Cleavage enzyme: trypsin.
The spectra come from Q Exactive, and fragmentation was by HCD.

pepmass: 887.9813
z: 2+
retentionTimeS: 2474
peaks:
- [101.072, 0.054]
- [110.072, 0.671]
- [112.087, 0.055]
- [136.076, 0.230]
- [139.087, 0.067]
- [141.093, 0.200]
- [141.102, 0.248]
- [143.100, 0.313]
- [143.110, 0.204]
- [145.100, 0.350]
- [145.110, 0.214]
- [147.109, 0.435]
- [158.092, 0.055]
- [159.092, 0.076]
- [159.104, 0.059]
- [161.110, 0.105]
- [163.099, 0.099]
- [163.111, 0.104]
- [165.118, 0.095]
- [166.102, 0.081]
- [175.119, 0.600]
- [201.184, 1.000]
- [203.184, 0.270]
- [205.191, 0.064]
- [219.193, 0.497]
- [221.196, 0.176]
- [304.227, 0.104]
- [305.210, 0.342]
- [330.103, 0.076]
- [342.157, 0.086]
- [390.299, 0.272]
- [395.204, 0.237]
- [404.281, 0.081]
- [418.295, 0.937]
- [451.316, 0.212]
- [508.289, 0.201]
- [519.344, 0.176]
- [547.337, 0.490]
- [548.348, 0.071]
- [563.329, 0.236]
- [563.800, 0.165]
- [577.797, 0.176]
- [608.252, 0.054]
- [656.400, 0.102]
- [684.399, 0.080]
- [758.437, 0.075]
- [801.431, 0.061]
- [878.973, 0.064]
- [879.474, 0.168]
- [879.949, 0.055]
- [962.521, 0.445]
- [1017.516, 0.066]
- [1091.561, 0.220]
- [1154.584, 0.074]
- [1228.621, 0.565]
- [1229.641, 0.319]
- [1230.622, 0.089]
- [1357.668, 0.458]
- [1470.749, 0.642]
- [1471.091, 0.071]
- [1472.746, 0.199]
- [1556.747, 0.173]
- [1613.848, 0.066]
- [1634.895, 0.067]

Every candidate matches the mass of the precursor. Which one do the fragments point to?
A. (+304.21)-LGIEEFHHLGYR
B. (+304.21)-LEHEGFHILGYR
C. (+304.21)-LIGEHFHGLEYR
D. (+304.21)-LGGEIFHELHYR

It's B: (+304.21)-LEHEGFHILGYR.

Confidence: high, 99%
Fragment matches:
* 418.295 = b1
* 110.072 = imm H
* 175.119 = y1
* 1228.621 = y10
* 547.337 = b2
* 1357.668 = y11
* 962.521 = y8
* 305.210 = cleaved tag
* 390.299 = a1
* 395.204 = y3
* 136.076 = imm Y
* 1091.561 = y9
* 508.289 = y4
* 577.797 = b7++
* 519.344 = a2
* 879.474 = precursor-NH3++
* 656.400 = a3
* 342.157 = int. GFH
* 684.399 = b3
* 758.437 = y6
* 1154.584 = b7
* 1017.516 = b6
* 878.973 = precursor-H2O++
* 112.087 = imm R-NH3
* 158.092 = y1-NH3